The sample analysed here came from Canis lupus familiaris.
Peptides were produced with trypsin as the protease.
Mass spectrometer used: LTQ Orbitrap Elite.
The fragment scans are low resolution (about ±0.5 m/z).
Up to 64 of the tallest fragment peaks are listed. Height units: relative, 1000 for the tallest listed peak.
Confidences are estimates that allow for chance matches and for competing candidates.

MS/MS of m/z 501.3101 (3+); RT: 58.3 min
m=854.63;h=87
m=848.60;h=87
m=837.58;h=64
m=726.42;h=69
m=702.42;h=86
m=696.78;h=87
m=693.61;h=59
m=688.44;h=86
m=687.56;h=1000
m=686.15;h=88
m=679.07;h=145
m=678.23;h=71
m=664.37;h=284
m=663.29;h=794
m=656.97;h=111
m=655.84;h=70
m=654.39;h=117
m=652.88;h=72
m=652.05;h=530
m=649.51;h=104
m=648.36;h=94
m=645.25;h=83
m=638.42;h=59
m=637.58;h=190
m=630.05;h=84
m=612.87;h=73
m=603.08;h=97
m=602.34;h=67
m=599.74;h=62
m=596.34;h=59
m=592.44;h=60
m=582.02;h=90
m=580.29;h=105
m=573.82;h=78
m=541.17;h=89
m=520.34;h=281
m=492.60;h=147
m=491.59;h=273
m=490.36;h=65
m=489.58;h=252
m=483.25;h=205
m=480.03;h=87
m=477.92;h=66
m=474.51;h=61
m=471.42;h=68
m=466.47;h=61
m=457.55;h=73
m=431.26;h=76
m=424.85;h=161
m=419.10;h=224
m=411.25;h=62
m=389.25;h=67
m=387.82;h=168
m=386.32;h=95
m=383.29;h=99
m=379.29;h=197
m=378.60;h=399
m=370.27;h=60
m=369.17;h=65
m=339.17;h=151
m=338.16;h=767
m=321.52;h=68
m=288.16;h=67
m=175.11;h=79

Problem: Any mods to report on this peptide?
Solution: Nope.

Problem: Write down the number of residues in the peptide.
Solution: Length: 14 residues.

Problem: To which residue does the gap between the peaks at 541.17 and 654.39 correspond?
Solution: The interval measures 113.22 and matches leucine or isoleucine (L/I), residue mass 113.08.

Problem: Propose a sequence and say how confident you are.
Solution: KAVNAGLTVKPYIK
Conf.: 99%
Lower-ranked matches: none in contention

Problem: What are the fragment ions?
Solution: 378.60: b8++, 424.85: y7++, 520.34: y4, 541.17: b6, 602.34: y11++, 648.36: y5, 652.05: y12++, 654.39: b7, 687.56: y13++, 848.60: y7, 854.63: b9

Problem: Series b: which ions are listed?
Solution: b6, b7, b8 and b9.

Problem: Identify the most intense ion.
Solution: The peak at m/z 687.56 belongs to y13++, i.e. the last 13 residues (AVNAGLTVKPYIK), charge 2+.

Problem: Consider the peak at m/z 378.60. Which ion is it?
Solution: The ion observed at m/z 378.60 is b8++. It represents the first 8 residues (KAVNAGLT), charge 2+.

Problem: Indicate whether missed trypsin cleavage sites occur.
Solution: 1 missed, following K1.